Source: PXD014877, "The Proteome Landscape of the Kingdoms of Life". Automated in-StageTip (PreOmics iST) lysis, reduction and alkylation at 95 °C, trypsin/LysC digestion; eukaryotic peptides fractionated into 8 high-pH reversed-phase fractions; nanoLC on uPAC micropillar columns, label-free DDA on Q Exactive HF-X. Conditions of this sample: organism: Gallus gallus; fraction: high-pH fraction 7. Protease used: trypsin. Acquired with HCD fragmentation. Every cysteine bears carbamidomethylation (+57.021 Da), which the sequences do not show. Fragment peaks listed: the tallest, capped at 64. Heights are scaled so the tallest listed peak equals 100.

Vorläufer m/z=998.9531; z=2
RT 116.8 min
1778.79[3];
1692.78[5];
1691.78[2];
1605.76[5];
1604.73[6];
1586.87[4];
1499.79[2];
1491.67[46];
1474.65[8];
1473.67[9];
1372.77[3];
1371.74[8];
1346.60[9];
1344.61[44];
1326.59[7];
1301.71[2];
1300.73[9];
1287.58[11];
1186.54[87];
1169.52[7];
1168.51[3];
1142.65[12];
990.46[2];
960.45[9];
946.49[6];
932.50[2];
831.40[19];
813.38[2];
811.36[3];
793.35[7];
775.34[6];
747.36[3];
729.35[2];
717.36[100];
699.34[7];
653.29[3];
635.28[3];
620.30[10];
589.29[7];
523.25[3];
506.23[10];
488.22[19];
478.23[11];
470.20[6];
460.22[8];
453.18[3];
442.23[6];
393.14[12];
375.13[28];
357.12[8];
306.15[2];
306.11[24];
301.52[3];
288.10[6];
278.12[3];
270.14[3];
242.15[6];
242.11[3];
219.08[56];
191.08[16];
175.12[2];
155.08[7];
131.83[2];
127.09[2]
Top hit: M(ox)ASSIFGTPEENPPSW(diox)AK
Certainty: strong
Chemical formula: C87H129N21O31S | Calculated monoisotopic mass: 1995.8884 Da | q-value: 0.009 | Order not shown by the fragments: M1-A2, P9-E10, S15-K18
Matched peaks: b2-CH4SO at 155.08, a2 at 191.08, b2 at 219.08, b3-CH4SO at 242.11, a3 at 278.12, b3-H2O at 288.10, b3 at 306.11, b4-H2O at 375.13, b4 at 393.14, a5 at 478.23, b5-H2O at 488.22, b5 at 506.23, y4 at 523.25, y5 at 620.30, b6-H2O at 635.28, b6 at 653.29, y6-H2O at 699.34, y6 at 717.36, b8-CH4SO at 747.36, b8-H2O at 793.35, b8 at 811.36, y7-H2O at 813.38, y7 at 831.40, y8 at 960.45, prec-NH3(2+) at 990.46, y10-H2O at 1168.51, y10-NH3 at 1169.52, y10 at 1186.54, y11 at 1287.58, y12-H2O at 1326.59, y12 at 1344.61, y13-H2O at 1473.67, b14 at 1474.65, y13 at 1491.67, y14 at 1604.73, y15 at 1691.78, y16 at 1778.79